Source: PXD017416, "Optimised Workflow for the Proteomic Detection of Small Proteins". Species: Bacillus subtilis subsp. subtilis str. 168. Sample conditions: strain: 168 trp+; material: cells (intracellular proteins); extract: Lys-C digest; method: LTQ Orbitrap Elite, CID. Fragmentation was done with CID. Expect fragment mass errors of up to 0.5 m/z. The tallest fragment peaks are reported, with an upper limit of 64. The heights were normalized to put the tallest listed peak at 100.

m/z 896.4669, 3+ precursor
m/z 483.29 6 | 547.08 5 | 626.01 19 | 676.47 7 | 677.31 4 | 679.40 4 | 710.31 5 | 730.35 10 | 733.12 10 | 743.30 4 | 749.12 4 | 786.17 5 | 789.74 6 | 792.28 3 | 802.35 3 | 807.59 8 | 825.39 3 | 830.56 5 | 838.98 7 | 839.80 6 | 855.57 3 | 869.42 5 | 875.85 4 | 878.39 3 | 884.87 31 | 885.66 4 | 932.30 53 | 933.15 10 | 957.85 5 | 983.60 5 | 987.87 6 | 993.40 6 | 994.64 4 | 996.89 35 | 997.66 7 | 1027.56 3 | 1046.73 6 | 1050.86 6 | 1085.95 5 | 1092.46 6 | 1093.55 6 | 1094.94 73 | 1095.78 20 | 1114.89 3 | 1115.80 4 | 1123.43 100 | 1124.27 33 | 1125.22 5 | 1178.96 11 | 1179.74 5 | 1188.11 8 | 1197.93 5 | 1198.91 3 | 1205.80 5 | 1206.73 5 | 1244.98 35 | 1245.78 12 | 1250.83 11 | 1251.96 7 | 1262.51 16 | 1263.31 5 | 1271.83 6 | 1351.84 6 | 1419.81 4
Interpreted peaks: y(19)^2+ = 1123.43, y(18)^2+ = 1094.94, y(15)^2+ = 932.30, y(16)^2+ = 996.89, y(21)^2+ = 1244.98, y(9)^2+ = 626.01, b(22)-18^2+ or b(22)-17^2+ = 1262.51, y(20)-17^2+ = 1178.96, y(9) = 1250.83, y(11)^2+ = 733.12, y(18)^3+ = 730.35, y(13)^2+ = 838.98, y(9) M+1 = 1251.96, y(10) = 1351.84, b(10)-18 = 993.40, b(7)-17 = 679.40, b(8) = 825.39
Top hit: QADQGPVEGEVILTPIQRWFFEK
Conf.: 99%
Mods: none | Explained intensity: 56% | Cleavages seen: 9 of 22 | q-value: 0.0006